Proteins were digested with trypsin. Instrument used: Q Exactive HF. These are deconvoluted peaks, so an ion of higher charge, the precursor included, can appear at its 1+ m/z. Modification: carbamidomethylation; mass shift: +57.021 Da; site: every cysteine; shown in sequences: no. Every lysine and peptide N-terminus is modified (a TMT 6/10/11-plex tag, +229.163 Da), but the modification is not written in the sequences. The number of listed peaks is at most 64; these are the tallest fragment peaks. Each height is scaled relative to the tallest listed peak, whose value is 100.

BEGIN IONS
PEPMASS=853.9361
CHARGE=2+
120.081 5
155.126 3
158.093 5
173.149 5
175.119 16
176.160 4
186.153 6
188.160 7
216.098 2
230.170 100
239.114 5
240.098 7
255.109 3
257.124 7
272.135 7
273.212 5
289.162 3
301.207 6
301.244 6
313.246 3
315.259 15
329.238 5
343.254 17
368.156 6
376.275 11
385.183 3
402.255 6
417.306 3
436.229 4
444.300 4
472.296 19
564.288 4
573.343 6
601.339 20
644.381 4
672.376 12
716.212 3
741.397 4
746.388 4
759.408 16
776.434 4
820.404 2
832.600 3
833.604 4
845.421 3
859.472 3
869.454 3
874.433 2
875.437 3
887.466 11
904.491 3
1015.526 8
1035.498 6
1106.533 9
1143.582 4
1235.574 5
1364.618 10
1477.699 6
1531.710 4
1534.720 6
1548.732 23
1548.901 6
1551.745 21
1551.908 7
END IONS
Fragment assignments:
  230.17 whole tag
  601.34 b_3
  472.30 b_2
  343.25 b_1
  759.41 b_5
  175.12 y_1
  315.26 a_1
  672.38 b_4
  887.47 b_6
  1364.62 y_11
  1106.53 y_9
  1015.53 b_7
  272.14 y_2-17
  257.12 internal QQ
  573.34 a_3
  1035.50 y_8
  1235.57 y_10
  158.09 y_1-17
  120.08 Imm-F
  1143.58 b_8
  444.30 a_2
  436.23 y_3
  564.29 y_4
  741.40 b_5-18
  644.38 a_4
  845.42 precursor-17^2+
  859.47 a_6
  869.45 b_6-18
  289.16 y_2
  385.18 internal QQQ
  820.40 y_6
  216.10 internal SQ
First choice: LEEASQQQQFNR, 99%
Modified residues: only the fixed ones
Formula: C69[13C]4H116N21[15N]O25
Calculated mass: 1705.8587 Da
Precursor mass error: -0.6 ppm
Explained intensity: 64%
Bonds covered: 11 of 11
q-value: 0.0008
Order not fixed by the main ion series: none